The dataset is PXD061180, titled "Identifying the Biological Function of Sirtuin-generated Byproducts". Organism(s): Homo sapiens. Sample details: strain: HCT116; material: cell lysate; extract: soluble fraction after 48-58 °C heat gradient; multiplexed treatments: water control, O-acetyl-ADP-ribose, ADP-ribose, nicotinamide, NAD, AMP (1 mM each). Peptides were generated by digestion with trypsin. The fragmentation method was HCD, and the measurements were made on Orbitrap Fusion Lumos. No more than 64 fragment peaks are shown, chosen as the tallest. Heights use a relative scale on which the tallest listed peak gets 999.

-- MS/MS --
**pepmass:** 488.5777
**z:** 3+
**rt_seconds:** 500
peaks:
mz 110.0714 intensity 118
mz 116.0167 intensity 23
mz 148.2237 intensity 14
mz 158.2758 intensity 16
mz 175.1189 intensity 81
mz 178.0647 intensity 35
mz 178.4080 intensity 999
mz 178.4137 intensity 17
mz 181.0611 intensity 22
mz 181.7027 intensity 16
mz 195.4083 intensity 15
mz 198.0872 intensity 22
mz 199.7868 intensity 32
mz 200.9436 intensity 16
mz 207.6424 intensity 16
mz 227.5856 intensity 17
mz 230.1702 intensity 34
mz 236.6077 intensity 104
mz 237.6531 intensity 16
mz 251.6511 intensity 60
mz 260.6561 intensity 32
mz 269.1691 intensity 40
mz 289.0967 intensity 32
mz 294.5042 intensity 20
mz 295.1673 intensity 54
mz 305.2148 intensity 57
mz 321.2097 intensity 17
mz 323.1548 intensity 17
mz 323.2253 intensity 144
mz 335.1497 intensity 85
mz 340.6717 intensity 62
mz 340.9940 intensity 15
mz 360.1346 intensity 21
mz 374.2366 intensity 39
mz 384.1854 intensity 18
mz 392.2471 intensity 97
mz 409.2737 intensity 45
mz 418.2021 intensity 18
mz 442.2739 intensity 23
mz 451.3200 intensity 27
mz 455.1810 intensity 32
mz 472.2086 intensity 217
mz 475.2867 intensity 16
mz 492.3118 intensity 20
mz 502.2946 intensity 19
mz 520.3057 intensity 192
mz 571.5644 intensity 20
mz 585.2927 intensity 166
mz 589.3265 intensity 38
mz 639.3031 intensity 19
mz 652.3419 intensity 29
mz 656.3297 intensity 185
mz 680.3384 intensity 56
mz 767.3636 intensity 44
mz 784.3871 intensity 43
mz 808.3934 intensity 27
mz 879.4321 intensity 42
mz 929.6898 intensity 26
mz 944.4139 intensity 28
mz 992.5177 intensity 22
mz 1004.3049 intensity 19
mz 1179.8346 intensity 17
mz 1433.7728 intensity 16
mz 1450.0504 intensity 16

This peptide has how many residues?
Length: 9 residues.

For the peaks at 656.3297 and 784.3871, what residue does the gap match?
Spacing 128.0574 -> glutamine (Q), residue mass 128.0586.

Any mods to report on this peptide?
Yes; a TMTpro tag on the N-terminus, carbamidomethylation on C3 and carbamidomethylation on C8.

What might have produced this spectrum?
(+304.21)-SQC(+57.02)QAIHC(+57.02)R (confidence 99%)

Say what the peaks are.
m/z 110.0714: imm(H)
m/z 175.1189: y(1)
m/z 236.6077: y(3)^2+
m/z 289.0967: QC(+57.02) internal
m/z 305.2148: whole tag
m/z 335.1497: y(2)
m/z 360.1346: C(+57.02)QA internal
m/z 384.1854: y(6)-17^2+
m/z 392.2471: b(1)
m/z 455.1810: y(3)-17
m/z 472.2086: y(3)
m/z 492.3118: a(2)
m/z 502.2946: b(2)-18
m/z 520.3057: b(2)
m/z 585.2927: y(4)
m/z 639.3031: y(5)-17
m/z 652.3419: a(3)
m/z 656.3297: y(5)
m/z 680.3384: b(3)
m/z 767.3636: y(6)-17
m/z 784.3871: y(6)
m/z 808.3934: b(4)
m/z 879.4321: b(5)
m/z 944.4139: y(7)
m/z 992.5177: b(6)